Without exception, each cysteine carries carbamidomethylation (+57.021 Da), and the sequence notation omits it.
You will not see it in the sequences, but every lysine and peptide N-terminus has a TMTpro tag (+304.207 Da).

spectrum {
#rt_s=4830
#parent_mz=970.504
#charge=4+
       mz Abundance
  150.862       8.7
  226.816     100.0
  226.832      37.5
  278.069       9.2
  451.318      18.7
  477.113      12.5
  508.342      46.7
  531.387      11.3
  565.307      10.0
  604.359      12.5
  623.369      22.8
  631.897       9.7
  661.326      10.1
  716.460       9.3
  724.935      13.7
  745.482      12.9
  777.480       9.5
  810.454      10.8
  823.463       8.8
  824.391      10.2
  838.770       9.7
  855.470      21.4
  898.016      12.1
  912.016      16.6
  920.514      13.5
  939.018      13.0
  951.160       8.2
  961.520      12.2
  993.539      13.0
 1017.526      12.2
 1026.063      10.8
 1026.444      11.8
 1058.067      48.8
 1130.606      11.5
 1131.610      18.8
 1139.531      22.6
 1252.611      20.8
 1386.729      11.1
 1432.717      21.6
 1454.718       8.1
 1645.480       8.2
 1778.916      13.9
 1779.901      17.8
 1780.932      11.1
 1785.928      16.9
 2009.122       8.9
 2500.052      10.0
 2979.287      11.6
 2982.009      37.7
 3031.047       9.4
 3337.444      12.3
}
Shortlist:
1. ILPSKDGEM(+15.99)NIYEPTNSIIISDYGSNIDR | fairly confident, 90%
PTMs: oxidation on M9
Bond coverage: 12 of 28
Protein match: General secretion pathway protein D (gspD, Q6MMM9)
Location: 220-248
Organism: Bdellovibrio bacteriovorus
Stretches of unproven order: I1-L2, P3-D6, G7-E8, M9-N10, P14-I18, S21-D22, G24-R29
Peak annotations: 661.326: y6 | 824.391: y7 | 1026.444: y9 | 1139.531: y10 | 1252.611: y11 | 531.387: b2 | 631.897: b6++ | 724.935: b8++ | 855.470: b10++ | 912.016: b11++ | 993.539: b12++ | 1058.067: b13++

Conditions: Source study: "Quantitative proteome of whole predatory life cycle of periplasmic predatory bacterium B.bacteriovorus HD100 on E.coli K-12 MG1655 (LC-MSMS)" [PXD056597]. Source species: Bdellovibrio bacteriovorus HD100. Proteolysis: trypsin. MS instrument: Orbitrap Fusion Lumos.